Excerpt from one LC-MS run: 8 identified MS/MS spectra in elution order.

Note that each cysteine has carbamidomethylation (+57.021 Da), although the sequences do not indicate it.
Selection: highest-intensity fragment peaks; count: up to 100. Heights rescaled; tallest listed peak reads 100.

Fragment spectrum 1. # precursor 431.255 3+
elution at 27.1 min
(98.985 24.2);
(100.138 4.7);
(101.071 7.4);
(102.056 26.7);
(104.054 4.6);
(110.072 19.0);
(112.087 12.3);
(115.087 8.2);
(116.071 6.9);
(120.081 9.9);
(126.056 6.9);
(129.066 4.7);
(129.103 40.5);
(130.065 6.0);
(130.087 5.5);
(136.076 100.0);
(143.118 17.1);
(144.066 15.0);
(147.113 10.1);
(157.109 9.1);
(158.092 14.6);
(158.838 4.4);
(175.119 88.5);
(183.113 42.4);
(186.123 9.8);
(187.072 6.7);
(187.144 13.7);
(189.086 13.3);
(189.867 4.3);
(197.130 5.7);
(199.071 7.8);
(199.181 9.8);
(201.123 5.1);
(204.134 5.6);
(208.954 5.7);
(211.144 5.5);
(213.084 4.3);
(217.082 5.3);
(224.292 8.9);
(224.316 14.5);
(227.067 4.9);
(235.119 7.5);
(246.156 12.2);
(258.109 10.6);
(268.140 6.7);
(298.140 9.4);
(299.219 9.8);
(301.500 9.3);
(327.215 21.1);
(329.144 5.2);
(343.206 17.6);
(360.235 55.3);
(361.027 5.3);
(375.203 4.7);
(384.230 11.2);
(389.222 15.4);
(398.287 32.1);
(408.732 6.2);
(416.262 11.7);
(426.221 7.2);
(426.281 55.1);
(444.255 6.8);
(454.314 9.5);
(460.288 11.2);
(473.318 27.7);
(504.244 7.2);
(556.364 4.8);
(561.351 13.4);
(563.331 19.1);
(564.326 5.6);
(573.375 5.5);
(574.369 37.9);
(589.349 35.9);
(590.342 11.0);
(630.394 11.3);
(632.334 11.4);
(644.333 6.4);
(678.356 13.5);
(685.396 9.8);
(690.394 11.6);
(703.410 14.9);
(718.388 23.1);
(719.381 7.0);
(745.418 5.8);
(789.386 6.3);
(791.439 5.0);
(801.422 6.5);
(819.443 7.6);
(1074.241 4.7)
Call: RGIVYETIGKR, near certain
Share of listed intensity explained: 51%
Source protein: ATP synthase subunit a (atpB, A0ABY6IEW8)
Interpreted peaks:
102.056: immonium E
112.087: immonium R-17
136.076: immonium Y
157.109: y1-18
158.092: y1-17
175.119: y1
186.123: int(GK)
299.219: a3
327.215: b3
343.206: y3-17
360.235: y3
398.287: a4
426.281: b4
473.318: y4
556.364: y5-18
561.351: a5
574.369: y5
589.349: b5
685.396: y6-18
690.394: a6
703.410: y6
718.388: b6
791.439: a7
801.422: b7-18
819.443: b7

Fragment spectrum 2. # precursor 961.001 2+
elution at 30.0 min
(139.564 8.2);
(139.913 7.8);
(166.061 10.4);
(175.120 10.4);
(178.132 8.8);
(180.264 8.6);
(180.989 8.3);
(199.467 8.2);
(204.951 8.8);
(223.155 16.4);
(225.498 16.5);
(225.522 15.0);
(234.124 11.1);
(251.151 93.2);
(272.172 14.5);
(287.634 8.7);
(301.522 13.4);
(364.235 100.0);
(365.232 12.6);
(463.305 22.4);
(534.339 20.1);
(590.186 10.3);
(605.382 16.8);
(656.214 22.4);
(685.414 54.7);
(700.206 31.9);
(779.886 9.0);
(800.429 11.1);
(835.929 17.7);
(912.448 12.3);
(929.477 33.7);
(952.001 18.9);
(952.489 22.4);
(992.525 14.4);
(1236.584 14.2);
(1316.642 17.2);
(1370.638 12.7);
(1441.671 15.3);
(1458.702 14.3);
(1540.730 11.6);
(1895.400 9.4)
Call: LHLVAASGAGDEDTVGRPR, near certain
Share of listed intensity explained: 71%
Interpreted peaks:
175.120: y1
223.155: a2
251.151: b2
272.172: y2
364.235: b3
463.305: b4
534.339: b5
605.382: b6
685.414: y6
800.429: y7
835.929: y17(2+)
912.448: y8-17
929.477: y8
952.001: precursor-18(2+)
952.489: precursor-17(2+)
992.525: b11
1236.584: b13
1316.642: y13
1370.638: y14-17
1441.671: y15-17
1458.702: y15
1540.730: y16-17

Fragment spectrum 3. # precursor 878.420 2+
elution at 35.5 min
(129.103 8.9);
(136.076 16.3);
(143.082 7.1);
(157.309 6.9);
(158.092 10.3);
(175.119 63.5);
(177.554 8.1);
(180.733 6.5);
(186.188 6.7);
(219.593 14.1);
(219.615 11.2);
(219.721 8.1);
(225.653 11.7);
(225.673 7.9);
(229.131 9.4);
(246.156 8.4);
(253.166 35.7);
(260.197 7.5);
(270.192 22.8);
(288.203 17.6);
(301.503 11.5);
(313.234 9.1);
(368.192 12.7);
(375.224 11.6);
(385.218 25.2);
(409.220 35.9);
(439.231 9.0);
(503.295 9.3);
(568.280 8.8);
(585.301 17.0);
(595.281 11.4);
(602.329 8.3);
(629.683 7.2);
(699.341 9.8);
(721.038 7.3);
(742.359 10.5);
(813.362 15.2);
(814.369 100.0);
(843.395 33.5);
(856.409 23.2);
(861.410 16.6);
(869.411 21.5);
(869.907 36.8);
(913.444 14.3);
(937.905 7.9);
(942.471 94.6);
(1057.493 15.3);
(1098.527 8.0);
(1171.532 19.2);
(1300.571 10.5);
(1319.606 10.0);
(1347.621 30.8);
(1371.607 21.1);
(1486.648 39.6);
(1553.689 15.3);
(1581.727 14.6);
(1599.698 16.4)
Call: LRDAENDVTFGEYAR, near certain
Share of listed intensity explained: 73%
Source protein: Transcription termination/antitermination protein NusA (nusA, A0ABY6IFQ4)
Interpreted peaks:
136.076: immonium Y
158.092: y1-17
175.119: y1
229.131: y2-17
246.156: y2
253.166: b2-17
270.192: b2
368.192: b3-17
385.218: b3
409.220: y3
439.231: b4-17
568.280: b5-17
585.301: b5
595.281: y5
699.341: b6
742.359: y6
813.362: y14-17(2+)
814.369: b7
843.395: y7
869.411: precursor-18(2+)
869.907: precursor-17(2+)
913.444: b8
942.471: y8
1057.493: y9
1171.532: y10
1300.571: y11
1347.621: b12
1371.607: y12
1486.648: y13
1581.727: b14

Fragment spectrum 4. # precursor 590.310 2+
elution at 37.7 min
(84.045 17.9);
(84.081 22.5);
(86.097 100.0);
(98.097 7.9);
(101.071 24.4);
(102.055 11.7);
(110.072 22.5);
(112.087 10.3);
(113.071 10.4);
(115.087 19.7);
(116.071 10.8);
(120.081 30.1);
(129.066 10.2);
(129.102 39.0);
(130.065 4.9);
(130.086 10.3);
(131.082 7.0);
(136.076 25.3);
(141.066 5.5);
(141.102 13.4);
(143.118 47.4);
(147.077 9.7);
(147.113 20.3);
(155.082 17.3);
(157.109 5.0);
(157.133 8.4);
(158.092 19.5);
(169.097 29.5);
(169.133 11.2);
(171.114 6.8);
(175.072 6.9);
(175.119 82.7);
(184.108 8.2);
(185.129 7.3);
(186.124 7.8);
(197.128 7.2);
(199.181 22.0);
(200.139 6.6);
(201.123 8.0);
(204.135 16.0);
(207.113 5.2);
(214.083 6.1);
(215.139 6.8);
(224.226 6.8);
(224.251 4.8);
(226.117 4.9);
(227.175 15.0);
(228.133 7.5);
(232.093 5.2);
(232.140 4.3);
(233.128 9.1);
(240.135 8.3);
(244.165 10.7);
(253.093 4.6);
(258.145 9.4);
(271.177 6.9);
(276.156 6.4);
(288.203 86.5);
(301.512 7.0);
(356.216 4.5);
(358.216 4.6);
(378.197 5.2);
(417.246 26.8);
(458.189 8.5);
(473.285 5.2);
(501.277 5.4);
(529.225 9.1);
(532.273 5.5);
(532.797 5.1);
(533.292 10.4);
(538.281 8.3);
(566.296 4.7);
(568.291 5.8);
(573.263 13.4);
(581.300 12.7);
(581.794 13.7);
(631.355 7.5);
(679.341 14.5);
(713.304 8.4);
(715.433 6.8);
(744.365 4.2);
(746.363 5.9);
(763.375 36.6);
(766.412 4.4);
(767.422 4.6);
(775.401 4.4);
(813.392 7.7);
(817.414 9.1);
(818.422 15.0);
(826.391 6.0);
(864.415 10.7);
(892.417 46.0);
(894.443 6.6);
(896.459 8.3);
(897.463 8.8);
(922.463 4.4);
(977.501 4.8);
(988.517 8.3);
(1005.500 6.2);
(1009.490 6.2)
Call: SSGLRFDELR, near certain
Share of listed intensity explained: 50%
Interpreted peaks:
84.045: immonium E-18
86.097: immonium L/I
102.055: immonium E
112.087: immonium R-17
120.081: immonium F
143.118: int(GL-28)
147.077: a2
157.109: y1-18
158.092: y1-17
171.114: int(GL)
175.072: b2
175.119: y1
214.083: b3-18
232.093: b3
240.135: int(SGL-18)
258.145: int(SGL)
271.177: y2-17
288.203: y2
417.246: y3
473.285: a5
501.277: b5
532.273: y4
538.281: y9-17(2+)
581.300: precursor-18(2+)
581.794: precursor-17(2+)
679.341: y5
763.375: b7
818.422: y6-17
892.417: b8
977.501: a9
988.517: y8-17
1005.500: b9

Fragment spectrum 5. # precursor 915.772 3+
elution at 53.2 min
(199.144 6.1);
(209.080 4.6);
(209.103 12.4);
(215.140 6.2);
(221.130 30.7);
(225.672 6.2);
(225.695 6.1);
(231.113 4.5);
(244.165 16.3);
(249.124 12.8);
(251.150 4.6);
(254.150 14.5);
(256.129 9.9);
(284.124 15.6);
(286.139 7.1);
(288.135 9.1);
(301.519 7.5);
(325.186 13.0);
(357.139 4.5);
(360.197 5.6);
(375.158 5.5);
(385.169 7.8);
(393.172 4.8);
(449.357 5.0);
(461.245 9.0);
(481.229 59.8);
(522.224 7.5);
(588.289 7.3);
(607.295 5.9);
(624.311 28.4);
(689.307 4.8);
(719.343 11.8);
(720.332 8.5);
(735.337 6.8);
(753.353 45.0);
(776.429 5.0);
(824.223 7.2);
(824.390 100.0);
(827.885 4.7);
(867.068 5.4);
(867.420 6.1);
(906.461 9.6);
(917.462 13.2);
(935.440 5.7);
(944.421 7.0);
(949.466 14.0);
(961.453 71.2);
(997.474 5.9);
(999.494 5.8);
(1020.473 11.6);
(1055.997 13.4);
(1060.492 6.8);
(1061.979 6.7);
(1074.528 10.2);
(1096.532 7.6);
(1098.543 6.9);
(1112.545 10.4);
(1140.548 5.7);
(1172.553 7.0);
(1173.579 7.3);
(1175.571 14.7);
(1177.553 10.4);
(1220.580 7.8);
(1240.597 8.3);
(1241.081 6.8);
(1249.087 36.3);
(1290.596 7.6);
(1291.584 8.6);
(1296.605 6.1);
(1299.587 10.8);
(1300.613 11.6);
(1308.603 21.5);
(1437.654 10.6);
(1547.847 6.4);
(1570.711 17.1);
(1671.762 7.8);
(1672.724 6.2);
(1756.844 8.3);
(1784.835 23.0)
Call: FTGSEIASRFPDFDTIHAEYTGQR, near certain
Share of listed intensity explained: 70%
Interpreted peaks:
209.103: int(HA)
215.140: int(TI)
221.130: a2
231.113: b2-18
249.124: b2
251.150: int(IH)
288.135: b3-18
360.197: y3
393.172: b4
461.245: y4
481.229: y8(2+)
522.224: b5
588.289: y10(2+)
607.295: y5-17
624.311: y5
689.307: int(PDFDTI)
719.343: y12(2+)
735.337: y6-18
753.353: y6
824.390: y7
827.885: b15-17(2+)
944.421: y8-17
949.466: b9
961.453: y8
1020.473: y17(2+)
1055.997: y18(2+)
1074.528: y9
1096.532: b10
1112.545: y19(2+)
1175.571: y10
1220.580: y21(2+)
1240.597: y22-17(2+)
1249.087: y22(2+)
1290.596: y11
1291.584: b12-17
1308.603: b12
1437.654: y12
1570.711: b14
1671.762: b15
1756.844: a16
1784.835: b16

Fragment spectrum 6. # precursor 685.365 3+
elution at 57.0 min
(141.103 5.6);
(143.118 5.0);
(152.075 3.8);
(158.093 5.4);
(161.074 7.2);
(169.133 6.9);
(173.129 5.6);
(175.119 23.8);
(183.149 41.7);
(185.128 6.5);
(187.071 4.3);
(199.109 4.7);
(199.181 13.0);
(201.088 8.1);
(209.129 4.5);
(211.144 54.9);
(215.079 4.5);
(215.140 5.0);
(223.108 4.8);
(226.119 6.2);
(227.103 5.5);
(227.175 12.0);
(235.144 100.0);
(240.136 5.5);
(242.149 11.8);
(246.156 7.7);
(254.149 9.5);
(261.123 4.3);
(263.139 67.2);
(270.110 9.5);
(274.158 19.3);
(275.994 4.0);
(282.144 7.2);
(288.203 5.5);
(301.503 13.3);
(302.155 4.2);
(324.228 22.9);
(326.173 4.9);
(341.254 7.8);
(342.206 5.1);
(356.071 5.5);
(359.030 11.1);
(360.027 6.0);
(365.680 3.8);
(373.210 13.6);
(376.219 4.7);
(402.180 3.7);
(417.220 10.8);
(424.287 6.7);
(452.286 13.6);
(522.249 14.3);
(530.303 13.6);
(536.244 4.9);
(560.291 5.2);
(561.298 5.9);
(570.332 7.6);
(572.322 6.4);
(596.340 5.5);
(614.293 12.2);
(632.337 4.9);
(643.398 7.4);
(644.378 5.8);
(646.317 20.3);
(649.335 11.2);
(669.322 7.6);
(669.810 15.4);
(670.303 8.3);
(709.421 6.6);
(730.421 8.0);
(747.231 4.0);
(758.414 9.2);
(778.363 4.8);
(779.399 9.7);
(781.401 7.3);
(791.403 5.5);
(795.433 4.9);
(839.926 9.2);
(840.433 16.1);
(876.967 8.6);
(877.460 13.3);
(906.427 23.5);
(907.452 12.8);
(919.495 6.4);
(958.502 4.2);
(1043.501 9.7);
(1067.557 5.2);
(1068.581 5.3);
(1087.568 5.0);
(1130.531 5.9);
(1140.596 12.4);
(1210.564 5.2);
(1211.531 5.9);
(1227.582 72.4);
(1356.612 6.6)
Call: YVLPLLQPSHGAELTMER, near certain
Share of listed intensity explained: 43%
Source protein: ROK family transcriptional regulator (OGH68_29055, A0ABY6IDM1)
Interpreted peaks:
158.093: y1-17
175.119: y1
235.144: a2
263.139: b2
324.228: int(LPL)
376.219: b3
452.286: int(PLLQ)
522.249: y9(2+)
536.244: y4
560.291: y15(3+)
614.293: y11(2+)
649.335: y5
669.322: y12-18(2+)
669.810: y12-17(2+)
778.363: y6
791.403: y14(2+)
839.926: y15(2+)
840.433: y15(2+)+i
906.427: y8
1043.501: y9
1130.531: y10
1210.564: y11-17
1227.582: y11

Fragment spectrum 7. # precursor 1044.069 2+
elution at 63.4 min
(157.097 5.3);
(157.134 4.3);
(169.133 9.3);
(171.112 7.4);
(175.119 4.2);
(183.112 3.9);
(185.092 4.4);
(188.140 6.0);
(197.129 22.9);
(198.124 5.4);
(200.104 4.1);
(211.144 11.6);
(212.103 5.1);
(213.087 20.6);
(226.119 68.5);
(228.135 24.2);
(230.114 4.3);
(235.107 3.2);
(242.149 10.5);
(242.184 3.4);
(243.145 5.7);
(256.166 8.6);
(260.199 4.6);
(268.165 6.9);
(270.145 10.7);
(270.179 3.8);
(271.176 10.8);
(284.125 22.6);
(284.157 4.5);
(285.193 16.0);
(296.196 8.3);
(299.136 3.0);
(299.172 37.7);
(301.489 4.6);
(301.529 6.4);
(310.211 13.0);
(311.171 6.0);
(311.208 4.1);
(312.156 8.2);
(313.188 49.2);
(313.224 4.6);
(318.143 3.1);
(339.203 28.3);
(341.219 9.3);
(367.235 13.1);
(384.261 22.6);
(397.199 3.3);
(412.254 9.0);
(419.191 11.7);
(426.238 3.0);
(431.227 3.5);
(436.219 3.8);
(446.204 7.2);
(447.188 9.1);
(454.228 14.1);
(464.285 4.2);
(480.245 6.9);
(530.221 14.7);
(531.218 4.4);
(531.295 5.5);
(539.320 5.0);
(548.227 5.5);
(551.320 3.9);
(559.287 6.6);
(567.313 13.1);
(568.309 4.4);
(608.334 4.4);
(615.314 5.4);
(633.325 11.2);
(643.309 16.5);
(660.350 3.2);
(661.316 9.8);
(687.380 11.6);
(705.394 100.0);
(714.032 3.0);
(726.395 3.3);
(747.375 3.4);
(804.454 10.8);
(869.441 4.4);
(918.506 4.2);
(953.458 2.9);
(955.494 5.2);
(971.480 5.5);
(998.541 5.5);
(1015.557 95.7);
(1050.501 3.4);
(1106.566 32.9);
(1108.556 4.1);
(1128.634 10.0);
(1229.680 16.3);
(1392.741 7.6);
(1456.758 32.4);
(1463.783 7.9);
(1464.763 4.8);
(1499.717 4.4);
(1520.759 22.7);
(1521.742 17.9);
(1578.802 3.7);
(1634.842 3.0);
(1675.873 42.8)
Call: AAIGVPDAYTLPNVPGSGFLK, near certain
Share of listed intensity explained: 46%
Source protein: Type VII secretion protein EccCa (eccCa, A0ABY6ID25)
Interpreted peaks:
242.149: int(AIG)
242.184: y2-18
256.166: b3
260.199: y2
270.179: int(IGV)
284.125: int(PDA)
285.193: a4
299.136: int(PGSG)
311.171: int(PNV)
312.156: int(VPD)
313.188: b4
341.219: int(AIGV)
367.235: int(IGVP)
384.261: a5
412.254: b5
446.204: int(PGSGF)
447.188: int(PDAY)
464.285: y4
551.320: y5
559.287: int(PGSGFL)
608.334: y6
661.316: int(PDAYTL)
687.380: y7-18
705.394: y7
804.454: y8
918.506: y9
998.541: y10-17
1015.557: y10
1128.634: y11
1229.680: y12
1392.741: y13
1463.783: y14
1578.802: y15
1675.873: y16

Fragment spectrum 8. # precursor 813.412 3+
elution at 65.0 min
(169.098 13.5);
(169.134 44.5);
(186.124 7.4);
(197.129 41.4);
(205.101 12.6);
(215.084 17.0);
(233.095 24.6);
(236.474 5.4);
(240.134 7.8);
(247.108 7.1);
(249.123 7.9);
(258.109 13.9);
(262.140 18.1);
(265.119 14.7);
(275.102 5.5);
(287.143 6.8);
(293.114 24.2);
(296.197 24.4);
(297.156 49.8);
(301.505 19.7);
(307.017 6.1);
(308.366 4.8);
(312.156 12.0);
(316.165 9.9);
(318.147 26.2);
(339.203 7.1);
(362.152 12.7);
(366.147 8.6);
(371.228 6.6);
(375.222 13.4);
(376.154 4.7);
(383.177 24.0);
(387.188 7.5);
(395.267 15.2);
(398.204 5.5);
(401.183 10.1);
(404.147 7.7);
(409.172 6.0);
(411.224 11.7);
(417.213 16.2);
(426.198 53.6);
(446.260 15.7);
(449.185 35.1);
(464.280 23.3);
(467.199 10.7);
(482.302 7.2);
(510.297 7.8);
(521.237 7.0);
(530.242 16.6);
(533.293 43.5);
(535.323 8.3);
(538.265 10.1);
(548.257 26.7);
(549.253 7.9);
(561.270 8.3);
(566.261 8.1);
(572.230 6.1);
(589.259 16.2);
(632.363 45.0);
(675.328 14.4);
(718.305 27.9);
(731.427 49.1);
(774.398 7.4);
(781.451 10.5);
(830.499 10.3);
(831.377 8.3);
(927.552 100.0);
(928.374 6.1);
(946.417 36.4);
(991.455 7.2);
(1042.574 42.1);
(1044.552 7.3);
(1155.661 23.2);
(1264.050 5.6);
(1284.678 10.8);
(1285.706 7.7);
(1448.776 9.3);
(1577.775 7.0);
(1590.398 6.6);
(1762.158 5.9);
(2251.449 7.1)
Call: MTFSVPAQEYELDPVVVSALDK, near certain
Share of listed intensity explained: 57%
Source protein: Citrate synthase (OGH68_12335, A0ABY6I8L1)
Interpreted peaks:
205.101: a2
215.084: b2-18
233.095: b2
262.140: y2
296.197: int(PVV)
297.156: int(PAQ)
312.156: int(DPV)
362.152: b3-18
371.228: int(VSAL)
375.222: y3
387.188: int(SALD)
395.267: int(PVVV)
411.224: int(DPVV)
426.198: int(PAQE)
446.260: y4
449.185: b4-18
464.280: y9(2+)
467.199: b4
533.293: y5
538.265: a5
548.257: b5-18
566.261: b5
589.259: int(PAQEY)
632.363: y6
718.305: int(PAQEYE)
731.427: y7
830.499: y8
927.552: y9
991.455: b9
1042.574: y10
1155.661: y11

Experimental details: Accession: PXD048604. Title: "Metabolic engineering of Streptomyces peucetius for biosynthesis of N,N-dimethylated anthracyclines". Taxon: Streptomyces peucetius subsp. caesius. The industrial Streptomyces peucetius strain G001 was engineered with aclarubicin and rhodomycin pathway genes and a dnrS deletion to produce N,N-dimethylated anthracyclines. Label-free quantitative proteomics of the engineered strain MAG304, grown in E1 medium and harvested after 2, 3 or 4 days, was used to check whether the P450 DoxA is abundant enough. The proteins underwent trypsin digestion. Tandem mass spectra were obtained on Q Exactive HF by means of HCD fragmentation.